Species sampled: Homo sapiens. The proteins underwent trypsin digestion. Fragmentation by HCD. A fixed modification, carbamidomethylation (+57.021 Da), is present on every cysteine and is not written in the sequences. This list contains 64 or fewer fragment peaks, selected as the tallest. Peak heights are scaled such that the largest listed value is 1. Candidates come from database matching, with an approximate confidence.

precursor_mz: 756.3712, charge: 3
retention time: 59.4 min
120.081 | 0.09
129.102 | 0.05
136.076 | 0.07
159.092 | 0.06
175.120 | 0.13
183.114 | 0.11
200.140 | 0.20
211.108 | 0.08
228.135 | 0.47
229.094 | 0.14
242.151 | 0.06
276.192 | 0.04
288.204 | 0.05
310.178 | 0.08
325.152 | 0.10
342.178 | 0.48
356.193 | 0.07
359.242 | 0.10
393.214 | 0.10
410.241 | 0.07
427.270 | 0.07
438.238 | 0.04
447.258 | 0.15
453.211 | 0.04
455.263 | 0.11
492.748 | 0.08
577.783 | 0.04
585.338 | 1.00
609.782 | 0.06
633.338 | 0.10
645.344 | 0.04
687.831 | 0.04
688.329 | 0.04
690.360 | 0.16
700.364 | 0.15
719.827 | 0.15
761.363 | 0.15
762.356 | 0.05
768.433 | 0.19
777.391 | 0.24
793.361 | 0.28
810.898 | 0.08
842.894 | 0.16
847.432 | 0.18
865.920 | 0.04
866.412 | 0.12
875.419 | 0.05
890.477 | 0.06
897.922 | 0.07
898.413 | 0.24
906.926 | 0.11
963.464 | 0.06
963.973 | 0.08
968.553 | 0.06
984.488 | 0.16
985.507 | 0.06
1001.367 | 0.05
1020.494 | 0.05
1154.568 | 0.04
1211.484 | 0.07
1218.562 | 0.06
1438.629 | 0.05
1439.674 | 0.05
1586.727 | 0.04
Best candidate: INNIQVFGYSM(+15.99)HFDPEAIR (almost certain)
Modified residues: oxidation on M11; Formula: C102H151N27O30S; Theoretical neutral mass: 2266.0841 Da; Bond coverage: 14 of 18; From protein: BMP/retinoic acid-inducible neural-specific protein 3 (BRINP3, Q76B58); Measured neutral mass: 2266.092 Da; Residues whose order the peaks leave open: I1-N2, G8-Y9, S10-M11, P15-E16
Fragment assignments:
imm F 120.081
imm Y 136.076
y1 175.120
a2 200.140
b2-NH3 211.108
b2 228.135
int NN 229.094
int IQ 242.151
y2 288.204
b3-NH3 325.152
b3 342.178
int NIQ 356.193
y3 359.242
a4 427.270
b4-NH3 438.238
b4 455.263
y8++ 492.748
y10-CH4SO++ 577.783
y5 585.338
y10++ 609.782
y12-CH4SO++ 687.831
y12-CH4SO++ isotope 688.329
y6 700.364
y12++ 719.827
y13-CH4SO++ 761.363
y13++ 793.361
y14-CH4SO++ 810.898
y14++ 842.894
y7 847.432
y15-H2O++ 897.922
y15-NH3++ 898.413
y15++ 906.926
y16++ 963.464
y16++ isotope 963.973
y8 984.488
y17++ 1020.494
y10-CH4SO 1154.568
y10 1218.562